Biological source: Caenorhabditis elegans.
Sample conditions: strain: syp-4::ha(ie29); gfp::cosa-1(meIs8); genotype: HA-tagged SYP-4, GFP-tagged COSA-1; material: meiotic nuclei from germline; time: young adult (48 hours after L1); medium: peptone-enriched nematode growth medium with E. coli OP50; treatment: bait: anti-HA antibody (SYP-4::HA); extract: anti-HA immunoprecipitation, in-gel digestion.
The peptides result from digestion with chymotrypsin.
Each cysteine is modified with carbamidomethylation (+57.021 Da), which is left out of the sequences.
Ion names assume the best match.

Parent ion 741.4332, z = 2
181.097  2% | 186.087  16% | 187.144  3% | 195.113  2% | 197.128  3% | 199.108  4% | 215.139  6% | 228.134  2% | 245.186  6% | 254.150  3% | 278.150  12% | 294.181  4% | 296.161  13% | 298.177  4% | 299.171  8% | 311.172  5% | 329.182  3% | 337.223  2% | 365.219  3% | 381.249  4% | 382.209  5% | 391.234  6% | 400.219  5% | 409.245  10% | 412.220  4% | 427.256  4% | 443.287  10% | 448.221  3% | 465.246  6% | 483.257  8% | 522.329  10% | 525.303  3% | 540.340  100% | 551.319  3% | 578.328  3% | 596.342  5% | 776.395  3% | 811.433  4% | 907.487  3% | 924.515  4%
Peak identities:
181.10: internal PT-H2O
186.09: b2
187.14: internal IT-CO
195.11: internal PP
197.13: internal IT-H2O
199.11: internal PT
215.14: internal IT
228.13: internal NI
245.19: y2
278.15: internal PPT-H2O
296.16: internal PPT
299.17: b3
311.17: internal NIT-H2O
329.18: internal NIT
382.21: b4-H2O
400.22: b4
409.25: internal TLPP
443.29: y4
483.26: b5-H2O
522.33: y5-H2O
540.34: y5
596.34: b6-H2O
811.43: b8-H2O
924.52: b9-H2O
Match: ANITTINTLPPTLL (probable)
Modified residues: none
Molecular formula: C67H116N16O21
Error: +1.2 ppm
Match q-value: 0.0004
Protein: Very-long-chain 3-oxooacyl-coA reductase let-767 (let-767, Q09517)
Residues: 155-168
Taxon: Caenorhabditis elegans
Measured neutral mass: 1480.852 Da